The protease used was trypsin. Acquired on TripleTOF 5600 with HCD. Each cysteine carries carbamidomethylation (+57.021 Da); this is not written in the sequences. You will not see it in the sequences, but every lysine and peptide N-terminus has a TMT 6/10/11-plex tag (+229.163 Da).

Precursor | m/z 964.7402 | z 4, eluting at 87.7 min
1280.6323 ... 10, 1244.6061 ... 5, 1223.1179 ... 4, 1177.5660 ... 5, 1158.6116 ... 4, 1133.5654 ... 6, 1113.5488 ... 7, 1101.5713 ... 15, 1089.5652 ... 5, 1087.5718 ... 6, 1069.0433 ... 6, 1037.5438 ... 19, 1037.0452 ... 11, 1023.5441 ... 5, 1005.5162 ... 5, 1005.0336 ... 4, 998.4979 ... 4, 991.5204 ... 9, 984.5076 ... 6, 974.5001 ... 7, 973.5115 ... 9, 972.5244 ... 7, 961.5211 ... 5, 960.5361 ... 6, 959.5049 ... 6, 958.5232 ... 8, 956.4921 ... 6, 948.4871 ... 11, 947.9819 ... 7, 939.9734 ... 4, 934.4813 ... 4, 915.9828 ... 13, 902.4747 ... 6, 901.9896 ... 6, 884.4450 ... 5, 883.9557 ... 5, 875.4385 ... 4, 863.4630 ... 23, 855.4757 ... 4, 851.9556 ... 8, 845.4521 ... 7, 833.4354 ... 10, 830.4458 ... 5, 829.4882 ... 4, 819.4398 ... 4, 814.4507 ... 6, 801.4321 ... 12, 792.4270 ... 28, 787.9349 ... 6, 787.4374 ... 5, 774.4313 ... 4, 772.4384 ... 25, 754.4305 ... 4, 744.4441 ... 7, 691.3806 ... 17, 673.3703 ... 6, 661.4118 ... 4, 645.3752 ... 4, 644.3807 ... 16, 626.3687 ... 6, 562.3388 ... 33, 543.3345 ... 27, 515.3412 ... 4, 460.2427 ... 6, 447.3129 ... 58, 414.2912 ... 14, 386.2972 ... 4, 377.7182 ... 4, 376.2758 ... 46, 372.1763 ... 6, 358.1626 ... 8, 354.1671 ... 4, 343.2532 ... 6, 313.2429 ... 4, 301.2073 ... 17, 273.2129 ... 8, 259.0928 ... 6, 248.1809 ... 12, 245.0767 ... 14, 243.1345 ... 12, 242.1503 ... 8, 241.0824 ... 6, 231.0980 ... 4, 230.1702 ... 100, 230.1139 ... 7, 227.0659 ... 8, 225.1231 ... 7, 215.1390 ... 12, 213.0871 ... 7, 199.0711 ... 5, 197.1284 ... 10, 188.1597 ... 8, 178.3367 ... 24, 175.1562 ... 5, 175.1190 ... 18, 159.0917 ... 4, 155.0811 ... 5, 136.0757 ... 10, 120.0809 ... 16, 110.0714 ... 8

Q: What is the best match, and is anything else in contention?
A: ALETQM(ox)EEMKTQLEELEDELQATEDAK, secure

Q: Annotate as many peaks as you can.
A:
int ET-H2O 213.09
int LE-CO 215.14
int LE-H2O 225.12
int ED-H2O 227.07
int TQ 230.11
cleaved tag 230.17
int ET 231.10
int EE-H2O 241.08
int QL 242.15
int LE 243.13
int ED 245.08
int EE 259.09
a1 273.21
b1 301.21
int LEE-H2O 354.17
int LED 358.16
int LEE 372.18
y1 376.28
a2 386.30
b2 414.29
y2 447.31
a3 515.34
b3 543.33
y3 562.34
b4-H2O 626.37
b4 644.38
y4-H2O 673.37
y4 691.38
a5 744.44
b5-H2O 754.43
b5 772.44
y5 792.43
b10 2+ 833.44
y6-H2O 845.45
b6-CH4SO 855.48
y6 863.46
b11-NH3 2+ 875.44
b11 2+ 883.96
b12 2+ 947.98
b12 2+ 13C 948.49
y7-H2O 973.51
y7-NH3 974.50
y7 991.52
b14 2+ 1069.04
y8-NH3 1087.57
b15 2+ 1133.57
b8 1177.57
b9-CH4SO 1244.61

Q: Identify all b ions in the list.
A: b1, b2, b3, b4, b5, b8, b10, b11, b12, b14 and b15.

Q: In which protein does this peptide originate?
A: Myosin-11 (MYH11, P35749), residues 1536 to 1562.

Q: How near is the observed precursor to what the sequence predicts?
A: The expected m/z is 964.7388, making the error +1.4 ppm.

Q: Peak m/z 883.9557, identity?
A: The peak at m/z 883.9557 is assigned to b11 2+, which represents the first 11 residues (ALETQMEEMKT), charge 2+.